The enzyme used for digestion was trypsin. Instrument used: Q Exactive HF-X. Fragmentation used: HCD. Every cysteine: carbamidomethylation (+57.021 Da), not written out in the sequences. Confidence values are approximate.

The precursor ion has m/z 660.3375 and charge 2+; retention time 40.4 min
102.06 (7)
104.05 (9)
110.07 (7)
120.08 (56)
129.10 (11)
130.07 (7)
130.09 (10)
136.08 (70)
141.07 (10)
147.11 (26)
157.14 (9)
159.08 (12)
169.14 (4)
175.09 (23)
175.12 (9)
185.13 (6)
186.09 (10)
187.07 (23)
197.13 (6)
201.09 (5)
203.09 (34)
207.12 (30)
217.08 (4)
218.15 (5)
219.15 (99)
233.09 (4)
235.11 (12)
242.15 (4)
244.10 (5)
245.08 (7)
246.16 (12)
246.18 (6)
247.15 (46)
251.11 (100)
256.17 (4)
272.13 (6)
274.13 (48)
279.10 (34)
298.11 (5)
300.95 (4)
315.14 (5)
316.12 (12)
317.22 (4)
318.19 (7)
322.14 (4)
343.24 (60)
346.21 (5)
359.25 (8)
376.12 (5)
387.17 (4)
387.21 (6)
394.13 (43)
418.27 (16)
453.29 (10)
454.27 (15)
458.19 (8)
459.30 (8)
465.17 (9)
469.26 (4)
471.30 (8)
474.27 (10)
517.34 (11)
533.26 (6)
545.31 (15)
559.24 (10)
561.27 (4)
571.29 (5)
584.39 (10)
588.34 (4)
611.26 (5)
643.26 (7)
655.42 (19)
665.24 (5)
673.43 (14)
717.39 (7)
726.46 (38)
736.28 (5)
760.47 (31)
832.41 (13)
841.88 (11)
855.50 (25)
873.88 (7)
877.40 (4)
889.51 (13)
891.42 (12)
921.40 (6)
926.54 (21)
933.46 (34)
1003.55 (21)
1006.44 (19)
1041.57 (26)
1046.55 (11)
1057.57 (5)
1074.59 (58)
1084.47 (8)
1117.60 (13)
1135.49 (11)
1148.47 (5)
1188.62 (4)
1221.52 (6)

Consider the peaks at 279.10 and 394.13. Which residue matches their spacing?
The residue mass of aspartate (D) is 115.03, which matches the gap of 115.03.

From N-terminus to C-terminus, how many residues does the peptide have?
A total of 12 residues.

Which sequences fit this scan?
DYDAEAAIQPVK (99%)

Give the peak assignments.
251.11,a2
136.08,Y immonium
343.24,y3
394.13,b3
726.46,y7
279.10,b2
147.11,y1
1041.57,y10
855.50,y8
926.54,y9
655.42,y6
454.27,y4-NH3
316.12,DAE internal
129.10,y1-H2O
130.09,y1-NH3
584.39,y5
453.29,y4-H2O
465.17,b4
471.30,y4
102.06,E immonium
272.13,AEA internal
246.18,y2
298.11,DAE-H2O internal
736.28,b7
376.12,b3-H2O
665.24,b6
256.17,AAI internal
Likely co-fragmented peptide: MAALTDEELQAK (2+), giving b2 203.09, y2 218.15, b3 274.13, y3 346.21, b4 387.21, y4 459.30, y5 588.34, y6 717.39, y7 832.41, y8 933.46, y9 1046.55, y10 1117.60, y11 1188.62